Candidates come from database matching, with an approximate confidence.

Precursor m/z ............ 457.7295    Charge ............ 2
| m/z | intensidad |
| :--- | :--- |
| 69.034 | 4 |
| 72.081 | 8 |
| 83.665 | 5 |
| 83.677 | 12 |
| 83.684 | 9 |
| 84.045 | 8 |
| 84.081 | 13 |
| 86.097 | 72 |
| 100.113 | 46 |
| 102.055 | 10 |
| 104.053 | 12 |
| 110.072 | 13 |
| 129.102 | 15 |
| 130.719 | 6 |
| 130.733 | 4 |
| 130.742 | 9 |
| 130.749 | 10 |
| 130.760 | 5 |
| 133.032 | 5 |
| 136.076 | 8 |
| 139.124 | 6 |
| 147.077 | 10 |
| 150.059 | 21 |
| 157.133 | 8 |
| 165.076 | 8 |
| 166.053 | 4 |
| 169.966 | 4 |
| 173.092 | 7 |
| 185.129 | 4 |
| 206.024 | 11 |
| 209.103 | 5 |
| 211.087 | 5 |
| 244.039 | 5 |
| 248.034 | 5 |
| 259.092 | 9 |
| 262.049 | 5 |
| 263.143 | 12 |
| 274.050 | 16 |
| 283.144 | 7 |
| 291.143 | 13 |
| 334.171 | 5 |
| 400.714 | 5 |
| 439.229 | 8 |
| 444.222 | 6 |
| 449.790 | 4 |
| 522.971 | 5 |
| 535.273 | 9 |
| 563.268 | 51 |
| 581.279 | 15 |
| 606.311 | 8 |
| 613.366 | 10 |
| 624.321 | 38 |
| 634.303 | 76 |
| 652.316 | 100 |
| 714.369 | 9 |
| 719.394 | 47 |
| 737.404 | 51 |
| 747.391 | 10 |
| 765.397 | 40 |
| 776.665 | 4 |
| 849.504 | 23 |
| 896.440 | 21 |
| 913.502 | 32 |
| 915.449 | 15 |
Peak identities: 84.045 (E-H2O immonium), 86.097 (L/I immonium), 102.055 (a1), 104.053 (M immonium), 110.072 (H immonium), 150.059 (y1), 157.133 (internal-AI-CO), 173.092 (a2), 185.129 (internal-AI), 209.103 (internal-HA), 263.143 (y2), 291.143 (b5²⁺), 444.222 (b4), 563.268 (b5-H2O), 581.279 (b5), 624.321 (a6), 634.303 (b6-H2O), 652.316 (b6), 714.369 (y6), 737.404 (a7), 747.391 (b7-H2O), 765.397 (b7)
Peptide matches:
- EASRHAIM, probability 0.99
Error: +0.5 ppm; Backbone bonds with an ion: 5 of 7; Protein match: Catenin beta-1 (CTNNB1, P35222); Protein positions: 182-189; Species: Homo sapiens; Precursor neutral mass: 913.444 Da

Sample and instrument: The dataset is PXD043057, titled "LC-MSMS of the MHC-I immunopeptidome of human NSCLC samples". The sample analysed here came from Homo sapiens. The sample: material: lung tumor tissue; clinical group: non-small cell lung carcinoma; extract: MHC class I immunoprecipitation (W6/32), eluted peptides. The peptides were not produced by a protease digestion step. Measurements were performed with orbitrap as the instrument.